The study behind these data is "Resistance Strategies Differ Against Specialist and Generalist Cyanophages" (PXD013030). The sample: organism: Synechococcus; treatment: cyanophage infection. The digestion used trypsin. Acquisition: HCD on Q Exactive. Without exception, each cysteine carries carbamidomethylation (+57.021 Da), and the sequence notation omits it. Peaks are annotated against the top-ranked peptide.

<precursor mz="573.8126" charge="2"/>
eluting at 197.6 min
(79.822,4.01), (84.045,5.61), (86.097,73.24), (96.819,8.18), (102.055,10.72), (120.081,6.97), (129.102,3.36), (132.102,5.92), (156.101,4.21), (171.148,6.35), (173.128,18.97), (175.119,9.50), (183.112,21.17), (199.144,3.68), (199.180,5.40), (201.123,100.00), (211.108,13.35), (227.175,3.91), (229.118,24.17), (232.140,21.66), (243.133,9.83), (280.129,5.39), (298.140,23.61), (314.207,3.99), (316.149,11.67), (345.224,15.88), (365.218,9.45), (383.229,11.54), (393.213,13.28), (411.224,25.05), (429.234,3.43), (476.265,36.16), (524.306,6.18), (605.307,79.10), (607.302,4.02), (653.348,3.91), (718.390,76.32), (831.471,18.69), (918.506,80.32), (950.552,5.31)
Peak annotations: 201.12: a2, 918.51: y8, 605.31: y5, 718.39: y6, 86.10: immonium L/I, 476.27: y4, 411.22: b4-H2O, 229.12: b2, 298.14: b3-H2O, 232.14: y2, 831.47: y7, 345.22: y3, 211.11: b2-H2O, 316.15: b3, 102.06: a1, 243.13: internal LE, 175.12: y1, 524.31: b5-H2O, 84.05: immonium E-H2O, 199.18: internal LL-CO, 314.21: internal SLL, 653.35: b6-H2O, 227.18: internal LL, 429.23: b4
Likeliest peptide: EVSLLEMIGR
Reliability: confident, 99%
Competing matches: none
Modifications: none
Molecular formula: C49H87N13O16S
Monoisotopic mass: 1145.6114 Da
Precursor mass error: -0.7 ppm
Intensity explained: 83%
Residues the ladder does not order: E1-V2